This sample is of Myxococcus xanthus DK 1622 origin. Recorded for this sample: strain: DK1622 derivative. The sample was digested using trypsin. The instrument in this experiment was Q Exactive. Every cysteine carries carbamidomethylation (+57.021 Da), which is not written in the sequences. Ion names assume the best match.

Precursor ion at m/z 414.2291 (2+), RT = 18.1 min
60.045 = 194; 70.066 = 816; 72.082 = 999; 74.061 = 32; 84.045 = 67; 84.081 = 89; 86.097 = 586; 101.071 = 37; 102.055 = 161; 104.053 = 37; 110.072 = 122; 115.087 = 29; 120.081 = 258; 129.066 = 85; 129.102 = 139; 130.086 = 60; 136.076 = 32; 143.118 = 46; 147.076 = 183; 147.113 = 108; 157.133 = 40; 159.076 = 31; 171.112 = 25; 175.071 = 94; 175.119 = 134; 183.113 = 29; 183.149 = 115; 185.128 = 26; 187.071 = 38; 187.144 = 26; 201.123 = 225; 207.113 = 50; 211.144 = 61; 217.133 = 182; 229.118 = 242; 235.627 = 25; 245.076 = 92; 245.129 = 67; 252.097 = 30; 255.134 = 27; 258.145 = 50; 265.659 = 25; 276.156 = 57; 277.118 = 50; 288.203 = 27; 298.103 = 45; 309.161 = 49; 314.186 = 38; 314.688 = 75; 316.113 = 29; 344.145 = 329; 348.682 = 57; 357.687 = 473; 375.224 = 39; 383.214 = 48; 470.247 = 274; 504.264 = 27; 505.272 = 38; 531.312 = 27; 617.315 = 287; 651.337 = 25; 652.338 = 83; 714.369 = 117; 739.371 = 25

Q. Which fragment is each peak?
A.
60.045,immonium S
70.066,immonium P
86.097,immonium L/I
110.072,immonium H
120.081,immonium F
175.119,y1
183.149,a2
211.144,b2
217.133,int PF-CO
235.627,y4++
245.129,int PF
309.161,y5++
348.682,y6-H2O++
357.687,y6++
383.214,y3
470.247,y4
617.315,y5
714.369,y6

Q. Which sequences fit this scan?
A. LPFSHAR, probability 0.99

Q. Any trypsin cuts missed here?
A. Count: 0.

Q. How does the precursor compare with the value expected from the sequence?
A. The theoretical m/z is 414.2298, which gives an error of -1.6 ppm.

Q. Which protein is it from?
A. Peptide chain release factor 3 (prfC, Q1CZP6), residues 468 to 474.

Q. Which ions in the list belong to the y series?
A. y1, y3, y4, y5 and y6.